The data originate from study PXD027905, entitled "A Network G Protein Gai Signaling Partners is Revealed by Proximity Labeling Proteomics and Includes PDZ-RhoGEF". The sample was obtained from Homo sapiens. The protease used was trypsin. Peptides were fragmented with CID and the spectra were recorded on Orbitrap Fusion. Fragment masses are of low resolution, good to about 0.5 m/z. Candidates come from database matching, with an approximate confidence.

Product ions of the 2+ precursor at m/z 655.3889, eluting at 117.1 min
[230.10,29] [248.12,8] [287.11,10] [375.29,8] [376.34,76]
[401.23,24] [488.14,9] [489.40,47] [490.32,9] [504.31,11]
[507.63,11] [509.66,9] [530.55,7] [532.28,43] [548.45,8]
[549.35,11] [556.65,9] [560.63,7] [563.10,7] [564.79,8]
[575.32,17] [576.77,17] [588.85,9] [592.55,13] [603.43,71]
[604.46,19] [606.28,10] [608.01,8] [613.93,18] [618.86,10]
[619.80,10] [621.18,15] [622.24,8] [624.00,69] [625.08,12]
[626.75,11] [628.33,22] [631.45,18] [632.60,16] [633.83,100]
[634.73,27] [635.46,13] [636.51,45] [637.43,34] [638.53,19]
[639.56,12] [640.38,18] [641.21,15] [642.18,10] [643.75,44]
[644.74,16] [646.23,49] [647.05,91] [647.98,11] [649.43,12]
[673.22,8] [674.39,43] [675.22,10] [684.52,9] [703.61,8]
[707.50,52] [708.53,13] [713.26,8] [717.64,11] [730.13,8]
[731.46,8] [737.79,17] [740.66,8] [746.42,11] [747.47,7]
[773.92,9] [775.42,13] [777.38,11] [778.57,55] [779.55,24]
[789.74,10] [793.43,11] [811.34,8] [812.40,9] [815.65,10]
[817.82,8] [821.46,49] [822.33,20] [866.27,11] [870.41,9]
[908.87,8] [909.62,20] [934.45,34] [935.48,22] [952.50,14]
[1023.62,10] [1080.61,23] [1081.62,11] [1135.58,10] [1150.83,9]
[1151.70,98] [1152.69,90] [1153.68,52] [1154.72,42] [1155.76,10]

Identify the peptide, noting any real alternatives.
  [TMT6plex]-GNMAAFLK[TMT6plex] [near certain]

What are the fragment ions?
287.11 -> b1; 376.34 -> y1; 401.23 -> b2; 489.40 -> y2; 490.32 -> y2 13C; 504.31 -> a3; 532.28 -> b3; 603.43 -> b4; 604.46 -> b4 13C; 636.51 -> y3; 646.23 -> precursor-H2O²⁺; 674.39 -> b5; 675.22 -> b5 13C; 707.50 -> y4; 708.53 -> y4 13C; 778.57 -> y5; 779.55 -> y5 13C; 821.46 -> b6; 822.33 -> b6 13C; 909.62 -> y6; 934.45 -> b7; 935.48 -> b7 13C; 1023.62 -> y7

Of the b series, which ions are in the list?
b1, b2, b3, b4, b5, b6 and b7.

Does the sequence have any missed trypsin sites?
The peptide contains none.

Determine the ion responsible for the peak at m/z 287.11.
At m/z 287.11 the ion is b1, which denotes the first residue (G), charge 1+.

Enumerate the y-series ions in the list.
y1, y2, y3, y4, y5, y6 and y7.